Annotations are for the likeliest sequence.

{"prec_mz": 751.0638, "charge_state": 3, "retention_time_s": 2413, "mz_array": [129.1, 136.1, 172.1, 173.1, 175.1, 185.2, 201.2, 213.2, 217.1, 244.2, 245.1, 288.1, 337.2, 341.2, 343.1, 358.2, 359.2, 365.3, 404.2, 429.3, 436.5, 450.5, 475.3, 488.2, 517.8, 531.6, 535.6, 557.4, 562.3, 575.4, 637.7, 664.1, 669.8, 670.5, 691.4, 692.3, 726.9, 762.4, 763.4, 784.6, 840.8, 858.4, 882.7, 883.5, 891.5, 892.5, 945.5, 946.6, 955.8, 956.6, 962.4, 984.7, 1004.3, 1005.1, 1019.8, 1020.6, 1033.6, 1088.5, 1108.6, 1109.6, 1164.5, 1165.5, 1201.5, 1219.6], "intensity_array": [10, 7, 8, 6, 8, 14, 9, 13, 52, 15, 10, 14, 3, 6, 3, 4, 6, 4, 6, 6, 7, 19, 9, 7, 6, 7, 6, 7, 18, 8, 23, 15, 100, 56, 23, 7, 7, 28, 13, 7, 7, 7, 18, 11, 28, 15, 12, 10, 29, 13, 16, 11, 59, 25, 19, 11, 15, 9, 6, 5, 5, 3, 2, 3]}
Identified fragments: 244.2 [y2 +PK], 358.2 [y3 +N], 429.3 [y4 +A], 557.4 [y5 +K], 858.4 [y8 +SVD], 945.5 [y9 +S], 1108.6 [y10 +Y], 955.8 [y17++], 637.7 [y17+++], 1004.3 [y18++ +P], 669.8 [y18+++], 670.5 [b18+++], 129.1 [y1-H2O], 341.2 [y3-NH3], 217.1 [a2], 136.1 [imm(Y)], 1109.6 [y10 13C]
Proposed peptide: MIPPGIHFLHYSSVDKANPK, 99%
Mods: none
Calculated mass: 2250.1619 Da
Mass error: +3.4 ppm
Bonds covered: 9 of 19
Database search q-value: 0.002
From protein: Protein AAR2 homolog (AAR2, Q9Y312)
Location: 50-69
Observed mass: 2250.170 Da

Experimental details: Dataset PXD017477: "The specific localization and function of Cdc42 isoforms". Sample source (organism): Homo sapiens. The protease here was trypsin. Mass spectrometer: Orbitrap Fusion. Fragmentation method: HCD. Fragment m/z values are accurate only to about 0.5.